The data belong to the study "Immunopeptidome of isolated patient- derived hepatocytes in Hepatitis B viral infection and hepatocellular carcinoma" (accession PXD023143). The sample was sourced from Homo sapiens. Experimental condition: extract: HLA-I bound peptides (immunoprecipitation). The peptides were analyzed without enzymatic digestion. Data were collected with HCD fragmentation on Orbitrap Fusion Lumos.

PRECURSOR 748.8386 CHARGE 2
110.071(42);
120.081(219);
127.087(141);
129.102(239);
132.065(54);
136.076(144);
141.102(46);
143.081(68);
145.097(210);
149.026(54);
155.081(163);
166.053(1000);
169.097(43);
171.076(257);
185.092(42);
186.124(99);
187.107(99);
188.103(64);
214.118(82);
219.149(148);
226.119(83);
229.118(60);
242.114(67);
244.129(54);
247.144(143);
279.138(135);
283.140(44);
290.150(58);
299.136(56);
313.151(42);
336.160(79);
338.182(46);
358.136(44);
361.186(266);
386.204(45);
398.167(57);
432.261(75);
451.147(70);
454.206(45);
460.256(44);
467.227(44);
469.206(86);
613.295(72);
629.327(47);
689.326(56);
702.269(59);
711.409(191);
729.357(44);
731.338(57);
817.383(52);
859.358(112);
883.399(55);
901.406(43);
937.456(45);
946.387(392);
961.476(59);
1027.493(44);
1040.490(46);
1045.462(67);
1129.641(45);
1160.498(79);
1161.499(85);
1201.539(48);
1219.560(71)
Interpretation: FVNVNDQTNEGIM[+15.9949], 99%
Elemental formula: C62H97N17O24S
Theoretical neutral mass: 1495.6613 Da
Matched intensity: 35%
Protein match: Carbamoyl-phosphate synthase [ammonia], mitochondrial (CPS1, P31327)
Protein's organism: Homo sapiens
Neutral mass: 1495.663 Da
Ions assigned: immonium F = 120.081, y1 = 166.053, a2 = 219.149, b2 = 247.144, y2 = 279.138, y3 = 336.160, internal NDQ = 358.136, b3 = 361.186, a4 = 432.261, b4 = 460.256, b6 = 689.326, b7 = 817.383, b8-17 = 901.406